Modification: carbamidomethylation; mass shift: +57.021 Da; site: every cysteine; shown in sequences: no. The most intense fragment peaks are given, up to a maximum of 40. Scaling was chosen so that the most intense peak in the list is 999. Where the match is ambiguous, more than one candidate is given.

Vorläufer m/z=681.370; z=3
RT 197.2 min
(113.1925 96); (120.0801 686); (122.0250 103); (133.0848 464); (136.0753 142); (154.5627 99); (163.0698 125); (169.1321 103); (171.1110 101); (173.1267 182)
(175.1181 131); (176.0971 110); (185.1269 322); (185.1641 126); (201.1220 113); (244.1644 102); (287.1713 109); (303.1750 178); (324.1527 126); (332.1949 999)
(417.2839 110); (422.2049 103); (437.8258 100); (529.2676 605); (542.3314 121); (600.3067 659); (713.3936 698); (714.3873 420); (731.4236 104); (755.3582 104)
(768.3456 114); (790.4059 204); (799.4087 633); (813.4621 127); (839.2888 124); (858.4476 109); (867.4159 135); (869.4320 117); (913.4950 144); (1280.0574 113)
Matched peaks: [(175.12, "y1"), (303.18, "y2"), (529.27, "y4"), (600.31, "y5"), (713.39, "y6"), (913.50, "y8"), (799.41, "y14(2+)"), (185.13, "b2"), (332.19, "b3"), (542.33, "b5"), (790.41, "y14-H2O(2+)"), (173.13, "int TV-CO"), (201.12, "int TV"), (324.15, "int PPE"), (120.08, "F immonium"), (136.08, "Y immonium")]
Top candidate: LAFLPPEPTYTVLAPEQR
Conf.: 0.99
Other possibilities: none found
Theoretical neutral mass: 2041.0884 Da
From protein: Alpha/beta hydrolase domain-containing protein 17C (ABHD17C, Q6PCB6)
Species: Homo sapiens
Residues whose order the peaks leave open: L1-A2, P6-Y10, T11-V12, P15-E16

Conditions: The sample was taken from Homo sapiens. Recorded for this sample: material: colorectal tissue, microdissected cells (FFPE); clinical group: adenoma. The sample was digested using trypsin. Fragmentation = HCD.